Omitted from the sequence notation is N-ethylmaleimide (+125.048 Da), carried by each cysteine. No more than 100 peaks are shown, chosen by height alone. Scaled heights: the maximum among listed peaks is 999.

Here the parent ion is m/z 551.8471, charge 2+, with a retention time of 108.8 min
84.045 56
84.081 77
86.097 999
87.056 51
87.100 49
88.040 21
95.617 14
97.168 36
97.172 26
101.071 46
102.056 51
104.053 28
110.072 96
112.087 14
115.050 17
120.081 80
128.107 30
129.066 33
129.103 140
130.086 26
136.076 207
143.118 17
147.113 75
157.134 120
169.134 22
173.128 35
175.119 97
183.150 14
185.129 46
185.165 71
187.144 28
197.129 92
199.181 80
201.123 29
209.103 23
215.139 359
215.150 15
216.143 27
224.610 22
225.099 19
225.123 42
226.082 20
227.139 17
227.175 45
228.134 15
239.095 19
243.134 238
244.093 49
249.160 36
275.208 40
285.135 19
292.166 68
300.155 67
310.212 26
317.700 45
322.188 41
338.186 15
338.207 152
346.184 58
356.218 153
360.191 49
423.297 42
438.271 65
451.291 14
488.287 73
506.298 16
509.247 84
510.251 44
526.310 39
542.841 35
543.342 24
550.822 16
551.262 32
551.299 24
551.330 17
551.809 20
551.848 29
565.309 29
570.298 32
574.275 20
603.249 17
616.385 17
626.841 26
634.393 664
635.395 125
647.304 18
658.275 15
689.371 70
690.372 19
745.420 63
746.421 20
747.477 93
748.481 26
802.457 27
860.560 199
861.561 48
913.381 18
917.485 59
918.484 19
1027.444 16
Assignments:
147.113 → y1
275.208 → y2
438.271 → y3
634.393 → y5
317.700 → y5(2+)
747.477 → y6
860.560 → y7
243.134 → b2
356.218 → b3
129.103 → y1-H2O
130.086 → y1-NH3
225.123 → b2-H2O
338.207 → b3-H2O
451.291 → b4-H2O
102.056 → a1
215.139 → a2
542.841 → prec-H2O(2+)
551.848 → prec(2+)
169.134 → internal PV-CO
197.129 → internal PV
199.181 → internal IL-CO
227.175 → internal IL
292.166 → internal YK
310.212 → internal IPV
360.191 → internal PVY
423.297 → internal LIPV
488.287 → internal PVYK
84.045 → immonium E-H2O
84.081 → immonium K-NH3
86.097 → immonium L/I
136.076 → immonium Y
87.100 → immonium L/I isotope
216.143 → a2 isotope
543.342 → prec-H2O(2+) isotope
635.395 → y5 isotope
748.481 → y6 isotope
861.561 → y7 isotope
Match: EILIPVYKK [99%]
Monoisotopic mass: 1101.6798 Da; Precursor error: -0.1 ppm; Backbone bonds with an ion: 6 of 8; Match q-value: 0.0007

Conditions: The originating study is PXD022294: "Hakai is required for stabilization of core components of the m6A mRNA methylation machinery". In terms of species, the sample is from Drosophila melanogaster. S2R+ cells depleted by dsRNA over 6 days, MG132 for 6 h before RIPA lysis; SILAC heavy/light lysates mixed 1:1, in-gel trypsin digestion, C18 StageTips; LC-MS/MS on Q Exactive Plus, MaxQuant quantification. Protease used: trypsin. The mass spectrometer used was Q Exactive Plus, with HCD as the fragmentation method.